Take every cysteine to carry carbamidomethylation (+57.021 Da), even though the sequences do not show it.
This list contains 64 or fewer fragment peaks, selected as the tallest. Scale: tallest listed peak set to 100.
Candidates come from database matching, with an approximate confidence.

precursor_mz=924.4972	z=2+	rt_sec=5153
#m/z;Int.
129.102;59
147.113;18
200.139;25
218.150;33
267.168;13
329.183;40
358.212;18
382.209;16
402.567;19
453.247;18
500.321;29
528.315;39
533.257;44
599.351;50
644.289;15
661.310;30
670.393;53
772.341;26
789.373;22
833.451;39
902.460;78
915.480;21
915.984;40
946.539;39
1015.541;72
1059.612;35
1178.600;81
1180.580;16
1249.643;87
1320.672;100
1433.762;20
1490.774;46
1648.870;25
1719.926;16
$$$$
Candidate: KASAGLAAYILQQGEEAK - near certain
Modifications: none
Molecular formula: C81H134N22O27
Calculated mass: 1846.9789 Da
Precursor error: +0.5 ppm
Share of listed intensity explained: 92%
Cleavages seen: 13 of 17
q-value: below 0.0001
Source protein: Phosphoglucomutase (BATR1942_02255, A0ABN3Z9K5)
Position in protein: 67-84
Taxon: Bacillus atrophaeus
Precursor neutral mass: 1846.980 Da
Identified fragments:
y1-H2O	129.102
y1	147.113
b2	200.139
y2	218.150
y3-H2O	329.183
b4	358.212
a6	500.321
b6	528.315
y5	533.257
b7	599.351
y6-NH3	644.289
y6	661.310
b8	670.393
y7-NH3	772.341
y7	789.373
b9	833.451
y8	902.460
precursor-H2O²⁺	915.480
precursor-NH3²⁺	915.984
b10	946.539
y9	1015.541
b11	1059.612
y10	1178.600
y11	1249.643
y12	1320.672
y13	1433.762
y14	1490.774
y16	1648.870

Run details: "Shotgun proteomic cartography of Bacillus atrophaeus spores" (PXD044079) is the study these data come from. The sample analysed here came from Bacillus atrophaeus ATCC 9372. Spore proteins briefly migrated on SDS-PAGE, excised as a single band, trypsin digested, and analysed by LC-MS/MS on a Q Exactive HF. The sample: strain: ATCC 9372; material: spores; extract: SDS-PAGE single band, trypsin digest. Enzyme used for proteolysis: trypsin. Instrument | Q Exactive HF.